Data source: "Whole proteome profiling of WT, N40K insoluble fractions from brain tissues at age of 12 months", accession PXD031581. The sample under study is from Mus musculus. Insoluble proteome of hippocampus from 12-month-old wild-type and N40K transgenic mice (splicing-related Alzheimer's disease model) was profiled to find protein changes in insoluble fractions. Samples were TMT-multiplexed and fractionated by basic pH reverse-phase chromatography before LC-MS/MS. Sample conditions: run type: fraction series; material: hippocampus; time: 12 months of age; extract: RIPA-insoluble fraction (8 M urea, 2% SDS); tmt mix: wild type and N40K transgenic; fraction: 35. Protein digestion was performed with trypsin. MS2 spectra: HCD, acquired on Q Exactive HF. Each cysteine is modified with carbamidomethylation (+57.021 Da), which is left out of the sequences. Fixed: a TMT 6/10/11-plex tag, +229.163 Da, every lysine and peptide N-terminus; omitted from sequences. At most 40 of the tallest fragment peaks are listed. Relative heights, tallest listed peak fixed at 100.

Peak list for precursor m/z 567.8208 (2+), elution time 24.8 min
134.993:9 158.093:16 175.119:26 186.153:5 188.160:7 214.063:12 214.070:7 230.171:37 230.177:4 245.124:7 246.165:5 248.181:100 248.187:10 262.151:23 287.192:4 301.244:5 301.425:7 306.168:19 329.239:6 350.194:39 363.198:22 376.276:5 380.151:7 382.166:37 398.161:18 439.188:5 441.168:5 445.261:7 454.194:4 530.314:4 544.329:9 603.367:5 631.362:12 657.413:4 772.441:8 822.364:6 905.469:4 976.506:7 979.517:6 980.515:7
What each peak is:
  175.119 y(1)
  262.151 y(2)
  363.198 y(3)
  287.192 b(1)
  445.261 b(3)
  544.329 b(4)
  657.413 b(5)
  772.441 b(6)
  158.093 y(1)-NH3
  245.124 y(2)-NH3
  230.171 cleaved tag
Candidate: GTGVLDTSR
Confidence: 99%
Mods: only the fixed ones
Theoretical neutral mass: 1133.6243 Da
Precursor mass error: +2.4 ppm
Cleavages seen: 7 of 8
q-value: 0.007